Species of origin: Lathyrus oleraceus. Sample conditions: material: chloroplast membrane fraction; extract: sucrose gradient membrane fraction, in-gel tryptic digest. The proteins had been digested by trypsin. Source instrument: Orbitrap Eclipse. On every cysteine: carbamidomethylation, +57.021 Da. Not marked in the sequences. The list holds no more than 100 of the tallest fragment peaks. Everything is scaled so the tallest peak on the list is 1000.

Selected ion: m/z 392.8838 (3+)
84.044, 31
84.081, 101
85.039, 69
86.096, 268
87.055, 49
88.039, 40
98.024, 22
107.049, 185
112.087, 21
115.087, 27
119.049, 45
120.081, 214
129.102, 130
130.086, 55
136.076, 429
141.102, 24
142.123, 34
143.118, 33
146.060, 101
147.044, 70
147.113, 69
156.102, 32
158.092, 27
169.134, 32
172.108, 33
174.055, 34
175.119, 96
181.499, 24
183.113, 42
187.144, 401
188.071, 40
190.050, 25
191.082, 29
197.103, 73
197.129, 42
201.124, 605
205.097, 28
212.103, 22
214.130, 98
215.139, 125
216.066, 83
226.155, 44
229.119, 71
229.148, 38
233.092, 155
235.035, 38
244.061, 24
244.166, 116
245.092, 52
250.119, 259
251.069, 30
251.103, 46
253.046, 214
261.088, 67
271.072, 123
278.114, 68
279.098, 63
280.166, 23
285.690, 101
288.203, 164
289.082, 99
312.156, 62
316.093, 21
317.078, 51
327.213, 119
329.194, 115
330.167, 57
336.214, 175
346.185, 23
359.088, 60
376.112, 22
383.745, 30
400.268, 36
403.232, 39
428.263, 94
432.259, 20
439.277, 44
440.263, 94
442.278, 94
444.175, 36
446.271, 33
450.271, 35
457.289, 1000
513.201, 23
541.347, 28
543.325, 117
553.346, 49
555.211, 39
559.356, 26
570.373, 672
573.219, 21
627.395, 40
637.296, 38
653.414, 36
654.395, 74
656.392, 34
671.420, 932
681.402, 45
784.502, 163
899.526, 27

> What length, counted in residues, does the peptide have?
10 residues in total.

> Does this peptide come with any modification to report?
No modification to report.

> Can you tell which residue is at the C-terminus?
K (lysine).

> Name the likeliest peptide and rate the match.
NYDITLGRPK
Conf.: secure

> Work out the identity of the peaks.
147.113: y1+ +K
244.166: y2+ +P
400.268: y3+ +R
457.289: y4+ +G
229.148: y4++
570.373: y5+ +L
285.690: y5++
671.420: y6+ +T
336.214: y6++
784.502: y7+ +I
899.526: y8+ +D
450.271: y8++
278.114: b2+ +NY
129.102: y1-H2O+
130.086: y1-NH3+
226.155: y2-H2O+
439.277: y4-H2O+
440.263: y4-NH3+
553.346: y5-NH3+
653.414: y6-H2O+
654.395: y6-NH3+
261.088: b2-NH3+
376.112: b3-NH3+
87.055: a1+
250.119: a2+
187.144: internal-IT-CO
197.129: internal-IT-H2O
201.124: internal-DI-CO
214.130: internal-GR
215.139: internal-IT
229.119: internal-DI
251.103: internal-YD-CO
279.098: internal-YD
312.156: internal-DIT-H2O
327.213: internal-LGR
330.167: internal-DIT
428.263: internal-TLGR
84.081: K-NH3 immonium
86.096: L/I immonium
88.039: D immonium
112.087: R-NH3 immonium
136.076: Y immonium

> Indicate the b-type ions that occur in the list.
b2.

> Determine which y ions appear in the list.
y1, y2, y3, y4, y5, y6, y7 and y8.

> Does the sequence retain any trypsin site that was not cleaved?
Missed sites: 0.

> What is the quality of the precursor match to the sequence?
The m/z should be 392.8839 in theory, so the error is -0.3 ppm.